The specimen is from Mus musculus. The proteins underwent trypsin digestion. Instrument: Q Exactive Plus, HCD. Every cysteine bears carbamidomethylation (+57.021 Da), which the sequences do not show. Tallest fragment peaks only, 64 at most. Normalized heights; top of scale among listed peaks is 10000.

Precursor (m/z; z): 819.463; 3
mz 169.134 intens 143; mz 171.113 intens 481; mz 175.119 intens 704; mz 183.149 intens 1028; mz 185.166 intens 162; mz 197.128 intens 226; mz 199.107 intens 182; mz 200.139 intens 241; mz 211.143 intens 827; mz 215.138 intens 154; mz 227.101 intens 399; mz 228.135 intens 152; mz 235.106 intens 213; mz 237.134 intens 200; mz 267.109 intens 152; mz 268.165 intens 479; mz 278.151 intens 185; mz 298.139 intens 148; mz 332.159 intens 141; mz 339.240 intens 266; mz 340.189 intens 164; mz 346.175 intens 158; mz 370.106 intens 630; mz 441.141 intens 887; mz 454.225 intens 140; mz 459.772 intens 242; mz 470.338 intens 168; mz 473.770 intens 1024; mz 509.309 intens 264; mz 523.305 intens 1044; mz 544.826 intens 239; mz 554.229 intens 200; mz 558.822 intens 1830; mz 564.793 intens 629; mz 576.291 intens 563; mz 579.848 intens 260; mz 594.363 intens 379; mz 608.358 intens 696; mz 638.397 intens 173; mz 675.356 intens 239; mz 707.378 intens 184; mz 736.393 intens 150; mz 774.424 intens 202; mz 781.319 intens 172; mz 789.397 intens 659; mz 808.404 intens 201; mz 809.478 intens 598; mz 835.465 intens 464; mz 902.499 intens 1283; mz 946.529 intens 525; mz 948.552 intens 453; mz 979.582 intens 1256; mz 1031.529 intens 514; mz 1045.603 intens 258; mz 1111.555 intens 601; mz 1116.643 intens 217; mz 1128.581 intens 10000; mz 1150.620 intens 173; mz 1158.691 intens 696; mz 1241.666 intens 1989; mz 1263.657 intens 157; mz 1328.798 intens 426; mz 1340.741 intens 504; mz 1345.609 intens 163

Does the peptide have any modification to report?
The answer is no.

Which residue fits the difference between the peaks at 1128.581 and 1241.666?
Gap of 113.085 observed, consistent with residue mass 113.084 for leucine or isoleucine (L/I).

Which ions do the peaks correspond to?
* 171.113 = b_2
* 175.119 = y_1
* 183.149 = internal LP-CO
* 199.107 = internal PE-CO
* 200.139 = internal LN-CO
* 211.143 = internal LP
* 227.101 = internal PE
* 228.135 = internal LN
* 237.134 = internal HV
* 267.109 = internal EH
* 268.165 = b_3
* 339.240 = internal PLK
* 340.189 = internal IPE
* 454.225 = internal PELN
* 558.822 = b_10^2
* 564.793 = y_9^2
* 576.291 = y_4
* 608.358 = b_11^2
* 675.356 = y_5
* 789.397 = y_6
* 902.499 = y_7
* 979.582 = b_9
* 1031.529 = y_8
* 1111.555 = y_9-NH3
* 1116.643 = b_10
* 1128.581 = y_9
* 1241.666 = y_10
* 1328.798 = b_12
* 1340.741 = y_11

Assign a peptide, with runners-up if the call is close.
GLPLKEVLEHVIPELNVQCLR
Posterior probability: 0.99

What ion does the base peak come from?
mz=1128.581; ion=y_9; description=the last 9 residues (PELNVQCLR), charge 1+

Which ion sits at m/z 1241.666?
m/z 1241.666 is due to y_10, that is, the last 10 residues (IPELNVQCLR), charge 1+.